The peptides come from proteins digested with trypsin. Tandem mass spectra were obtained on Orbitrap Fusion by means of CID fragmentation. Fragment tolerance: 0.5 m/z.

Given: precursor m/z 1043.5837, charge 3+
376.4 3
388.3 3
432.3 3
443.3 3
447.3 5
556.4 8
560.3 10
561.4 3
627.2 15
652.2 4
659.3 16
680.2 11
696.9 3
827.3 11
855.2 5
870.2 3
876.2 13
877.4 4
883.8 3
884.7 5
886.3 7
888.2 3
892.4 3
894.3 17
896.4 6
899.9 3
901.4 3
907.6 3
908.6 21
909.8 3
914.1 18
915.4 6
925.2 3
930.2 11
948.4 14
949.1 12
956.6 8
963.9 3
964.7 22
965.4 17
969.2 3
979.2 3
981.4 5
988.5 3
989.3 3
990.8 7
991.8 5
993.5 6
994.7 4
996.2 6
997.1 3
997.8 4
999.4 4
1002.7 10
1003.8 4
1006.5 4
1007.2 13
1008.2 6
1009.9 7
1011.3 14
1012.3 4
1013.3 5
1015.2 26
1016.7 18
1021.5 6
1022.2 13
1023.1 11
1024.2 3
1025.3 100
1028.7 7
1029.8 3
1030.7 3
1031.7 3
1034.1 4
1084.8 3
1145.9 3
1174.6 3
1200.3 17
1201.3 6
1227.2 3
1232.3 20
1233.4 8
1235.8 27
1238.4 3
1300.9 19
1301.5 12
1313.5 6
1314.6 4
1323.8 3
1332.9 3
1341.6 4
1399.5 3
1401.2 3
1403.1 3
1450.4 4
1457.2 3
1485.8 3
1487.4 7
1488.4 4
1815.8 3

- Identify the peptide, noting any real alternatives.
  (tmt)-TTQVPVTEDLPK(tmt)EPLGSTNSEAK(tmt)
Probability correct: 99%

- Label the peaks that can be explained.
  b3: 560.3
b3 M+1: 561.4
b4: 659.3
a6: 827.3
b6: 855.2
y13^2: 908.6
b13^2: 949.1
y14^2: 964.7
y7: 965.4
y8: 1022.2
b9: 1200.3
b9 M+1: 1201.3
y10: 1232.3
y19^2: 1235.8
b10: 1313.5
b10 M+1: 1314.6
b21^2: 1341.6
y22^2: 1399.5
y13: 1815.8

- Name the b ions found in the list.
  b3, b4, b6, b9, b10, b13 and b21.

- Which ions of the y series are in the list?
  y7, y8, y10, y13, y14, y19 and y22.

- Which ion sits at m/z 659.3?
  That peak, m/z 659.3, is b4: the first 4 residues (TTQV), charge 1+.